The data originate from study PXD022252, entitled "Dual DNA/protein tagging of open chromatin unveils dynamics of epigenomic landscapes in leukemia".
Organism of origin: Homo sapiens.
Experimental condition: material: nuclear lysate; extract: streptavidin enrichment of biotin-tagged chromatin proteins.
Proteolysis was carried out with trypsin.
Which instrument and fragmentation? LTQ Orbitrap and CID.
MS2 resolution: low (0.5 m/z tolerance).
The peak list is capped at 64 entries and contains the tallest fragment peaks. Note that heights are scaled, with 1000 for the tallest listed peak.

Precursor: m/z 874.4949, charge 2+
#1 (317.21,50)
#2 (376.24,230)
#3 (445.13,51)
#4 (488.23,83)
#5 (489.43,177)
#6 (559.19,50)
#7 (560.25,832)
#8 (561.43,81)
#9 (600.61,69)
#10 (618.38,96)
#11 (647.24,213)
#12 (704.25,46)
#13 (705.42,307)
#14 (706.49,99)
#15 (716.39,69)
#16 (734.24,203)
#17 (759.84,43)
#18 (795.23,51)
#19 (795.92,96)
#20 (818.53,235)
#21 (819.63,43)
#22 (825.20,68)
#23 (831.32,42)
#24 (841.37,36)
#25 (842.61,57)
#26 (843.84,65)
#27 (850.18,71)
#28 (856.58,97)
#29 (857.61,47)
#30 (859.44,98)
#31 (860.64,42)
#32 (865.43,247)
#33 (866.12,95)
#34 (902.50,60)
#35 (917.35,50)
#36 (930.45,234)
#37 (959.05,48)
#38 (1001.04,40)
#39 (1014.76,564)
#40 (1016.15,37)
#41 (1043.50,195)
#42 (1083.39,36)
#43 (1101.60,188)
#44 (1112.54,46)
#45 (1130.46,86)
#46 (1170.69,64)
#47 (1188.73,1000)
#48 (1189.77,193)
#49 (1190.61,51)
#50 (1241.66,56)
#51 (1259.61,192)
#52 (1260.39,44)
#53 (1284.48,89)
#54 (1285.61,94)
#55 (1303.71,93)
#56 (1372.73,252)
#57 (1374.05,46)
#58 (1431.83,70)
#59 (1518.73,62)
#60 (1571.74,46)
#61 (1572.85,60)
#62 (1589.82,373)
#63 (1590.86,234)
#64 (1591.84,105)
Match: [TMT6plex]-SQDSSPVLSELK[TMT6plex], probability 99%
Monoisotopic mass: 1746.9769 Da
Error: -1.0 ppm
Matched intensity: 72%
Bonds covered: 11 of 11
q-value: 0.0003
Precursor neutral mass: 1746.975 Da
Peak identities:
b1 317.21
y1 376.24
b2 445.13
y2 489.43
b3 560.25
b3 13C 561.43
y3 618.38
b4 647.24
y4 705.42
y4 13C 706.49
b5 734.24
y5 818.53
y5 13C 819.63
b6 831.32
prec-H2O²⁺ 865.43
a7 902.50
b7 930.45
y7 1014.76
b8 1043.50
y8 1101.60
b9-H2O 1112.54
b9 1130.46
y9-H2O 1170.69
y9 1188.73
y9 13C 1189.77
b10-H2O 1241.66
b10 1259.61
y10-H2O 1285.61
y10 1303.71
b11 1372.73
y11 1431.83